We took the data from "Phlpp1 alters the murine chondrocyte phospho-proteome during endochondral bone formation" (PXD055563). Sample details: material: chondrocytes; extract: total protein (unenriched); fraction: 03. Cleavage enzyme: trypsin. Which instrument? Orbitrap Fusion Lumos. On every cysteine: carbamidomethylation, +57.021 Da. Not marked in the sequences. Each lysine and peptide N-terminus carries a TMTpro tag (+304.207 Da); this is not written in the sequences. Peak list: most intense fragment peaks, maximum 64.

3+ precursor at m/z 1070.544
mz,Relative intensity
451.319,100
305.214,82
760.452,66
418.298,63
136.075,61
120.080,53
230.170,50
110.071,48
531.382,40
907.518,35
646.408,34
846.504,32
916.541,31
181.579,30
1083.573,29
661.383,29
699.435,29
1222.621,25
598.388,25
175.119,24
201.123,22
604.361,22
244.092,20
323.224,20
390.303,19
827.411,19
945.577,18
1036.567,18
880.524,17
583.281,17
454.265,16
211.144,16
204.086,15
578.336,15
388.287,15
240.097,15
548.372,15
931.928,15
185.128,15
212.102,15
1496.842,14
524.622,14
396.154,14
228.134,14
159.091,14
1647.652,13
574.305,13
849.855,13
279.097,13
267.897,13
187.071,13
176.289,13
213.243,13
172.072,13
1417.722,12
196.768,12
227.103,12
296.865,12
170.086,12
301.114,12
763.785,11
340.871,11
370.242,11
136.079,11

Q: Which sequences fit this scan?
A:
  LIDNFEGEYDYVTNEGTVFTFK	0.99

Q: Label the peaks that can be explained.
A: 451.319 -> y1, 598.388 -> y2, 699.435 -> y3, 846.504 -> y4, 945.577 -> y5, 418.298 -> b1, 531.382 -> b2, 646.408 -> b3, 760.452 -> b4, 907.518 -> b5, 1036.567 -> b6, 1222.621 -> b8, 390.303 -> a1, 187.071 -> int EG, 201.123 -> int VT, 244.092 -> int NE, 279.097 -> int YD, 301.114 -> int NEG, 120.080 -> imm F, 136.075 -> imm Y, 305.214 -> intact tag